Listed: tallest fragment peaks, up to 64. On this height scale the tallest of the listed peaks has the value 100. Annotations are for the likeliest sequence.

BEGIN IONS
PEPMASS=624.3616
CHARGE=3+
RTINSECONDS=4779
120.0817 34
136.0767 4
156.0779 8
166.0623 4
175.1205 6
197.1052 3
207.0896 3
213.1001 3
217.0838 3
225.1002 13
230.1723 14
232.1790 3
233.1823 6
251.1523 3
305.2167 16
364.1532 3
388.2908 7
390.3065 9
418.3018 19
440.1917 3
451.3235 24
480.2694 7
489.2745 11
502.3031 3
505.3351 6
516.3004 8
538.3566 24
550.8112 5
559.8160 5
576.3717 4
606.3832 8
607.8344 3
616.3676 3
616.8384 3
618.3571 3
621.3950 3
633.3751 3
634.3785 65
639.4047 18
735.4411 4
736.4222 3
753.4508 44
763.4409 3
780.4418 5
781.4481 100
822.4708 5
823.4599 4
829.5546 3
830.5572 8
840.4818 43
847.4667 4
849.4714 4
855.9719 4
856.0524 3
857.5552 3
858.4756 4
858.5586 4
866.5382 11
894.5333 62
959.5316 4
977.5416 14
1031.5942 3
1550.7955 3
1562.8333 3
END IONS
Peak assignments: b4 at 781.4481; b3 at 634.3785; b5 at 894.5333; y4 at 753.4508; y5 at 840.4818; Imm-F at 120.0817; y1 at 451.3235; y2 at 538.3566; b1 at 418.3018; y3 at 639.4047; tag ion at 305.2167; y6 at 977.5416; internal-HS at 225.1002; a5 at 866.5382; y6++ at 489.2745; a1 at 390.3065; b6++ at 516.3004; a3 at 606.3832; y6-H2O++ at 480.2694; b2 at 505.3351; b7++ at 559.8160; b7-H2O++ at 550.8112; y5-H2O at 822.4708; y6-H2O at 959.5316; y5-NH3 at 823.4599; y4-H2O at 735.4411; b6 at 1031.5942; y4-NH3 at 736.4222; internal-IH at 251.1523; y3-H2O at 621.3950; precursor-H2O+++ at 618.3571; internal-HS-H2O at 207.0896; b4-H2O at 763.4409; b8++ at 616.8384; internal-SEF at 364.1532; internal-SE at 217.0838; internal-HS-CO at 197.1052; b3-H2O at 616.3676; b8-H2O++ at 607.8344; internal-HSNT at 440.1917
Potential peptides:
1. [+304.2071]-LSEFIHSNTSK[+304.2071]	99%
Modifications: a TMTpro tag on the N-terminus and a TMTpro tag on K11
Formula: C71[13C]14H137N17[15N]4O25
Explained intensity: 84%
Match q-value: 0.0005
Protein: Protein TASOR (Tasor, Q69ZR9)
Taxon: Mus musculus
Order not fixed by the main ion series: none

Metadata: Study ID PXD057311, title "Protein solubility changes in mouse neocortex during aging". Sample origin: Mus musculus. Sample conditions: run type: fraction series; material: neocortex; fraction: basic pH fraction 20. For digestion, trypsin was used. Data were collected with HCD fragmentation on Orbitrap Exploris 480.